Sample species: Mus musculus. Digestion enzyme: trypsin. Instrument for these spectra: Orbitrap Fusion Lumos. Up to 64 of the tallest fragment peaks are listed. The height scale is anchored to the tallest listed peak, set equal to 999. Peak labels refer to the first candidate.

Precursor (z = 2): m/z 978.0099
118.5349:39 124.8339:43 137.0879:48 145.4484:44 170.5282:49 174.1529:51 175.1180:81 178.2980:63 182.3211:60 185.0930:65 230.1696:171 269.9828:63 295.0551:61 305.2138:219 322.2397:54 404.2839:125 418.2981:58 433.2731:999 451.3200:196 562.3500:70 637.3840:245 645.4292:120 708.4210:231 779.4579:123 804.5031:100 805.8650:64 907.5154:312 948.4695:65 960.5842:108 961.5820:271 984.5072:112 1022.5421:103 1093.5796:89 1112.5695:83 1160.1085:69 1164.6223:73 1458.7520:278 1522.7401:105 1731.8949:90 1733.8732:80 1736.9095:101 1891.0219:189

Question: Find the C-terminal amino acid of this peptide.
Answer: Lysine (K)

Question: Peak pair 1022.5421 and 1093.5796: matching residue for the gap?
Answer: The residue mass of alanine (A) is 71.0371, which matches the gap of 71.0375.

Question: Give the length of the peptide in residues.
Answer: 14 residues.

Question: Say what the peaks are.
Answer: {"305.2138": "tag ion", "433.2731": "b1", "451.3200": "y1", "562.3500": "y2-H2O", "637.3840": "y3", "708.4210": "y4", "779.4579": "y5", "907.5154": "y7", "984.5072": "b7-CH4SO", "1022.5421": "y8", "1093.5796": "y9", "1112.5695": "b9-CH4SO", "1164.6223": "y10", "1458.7520": "y13-CH4SO", "1522.7401": "y13"}

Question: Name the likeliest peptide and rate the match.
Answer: [TMTpro]-QPM[Oxidation]NAADGAAAGEK[TMTpro]
Reliability: 99%
Alternatives: -

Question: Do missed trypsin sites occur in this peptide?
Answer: Zero.

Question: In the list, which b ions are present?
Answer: b1.

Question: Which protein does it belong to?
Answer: Amino acid transporter heavy chain SLC3A2 (Slc3a2, P10852), residues 22 to 35.

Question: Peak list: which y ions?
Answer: y1, y3, y4, y5, y7, y8, y9, y10 and y13.